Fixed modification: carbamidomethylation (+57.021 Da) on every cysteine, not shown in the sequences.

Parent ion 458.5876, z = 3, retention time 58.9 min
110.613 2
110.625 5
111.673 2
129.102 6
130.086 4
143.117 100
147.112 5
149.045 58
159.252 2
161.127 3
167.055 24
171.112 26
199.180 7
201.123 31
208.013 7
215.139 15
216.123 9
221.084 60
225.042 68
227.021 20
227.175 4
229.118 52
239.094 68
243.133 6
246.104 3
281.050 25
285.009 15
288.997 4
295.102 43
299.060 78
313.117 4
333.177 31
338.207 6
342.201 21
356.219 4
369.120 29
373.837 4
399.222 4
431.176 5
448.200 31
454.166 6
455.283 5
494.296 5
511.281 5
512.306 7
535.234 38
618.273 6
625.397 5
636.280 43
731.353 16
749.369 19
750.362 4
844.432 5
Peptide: GIVELLLTSDGEK [near certain]
PTMs: none; Calculated monoisotopic mass: 1372.7450 Da; Share of listed intensity explained: 37%; Bonds covered: 9 of 12; Taxon: Homo sapiens; Order not shown by the fragments: G1-I2, V3-E4, G11-E12
Peak labels: 147.112 [y1 +K], 333.177 [y3 +GE], 448.200 [y4 +D], 535.234 [y5 +S], 636.280 [y6 +T], 749.369 [y7 +L], 171.112 [b2 +GI], 399.222 [b4 +VE], 512.306 [b5 +L], 625.397 [b6 +L], 129.102 [y1-H2O], 130.086 [y1-NH3], 431.176 [y4-NH3], 618.273 [y6-H2O], 731.353 [y7-H2O], 844.432 [y8-H2O], 494.296 [b5-H2O], 143.117 [a2], 338.207 [internal ELL-H2O], 342.201 [internal IVE], 356.219 [internal ELL], 455.283 [internal IVEL]

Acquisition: organism=Homo sapiens. Peptides were generated by digestion with trypsin. Fragmentation: HCD.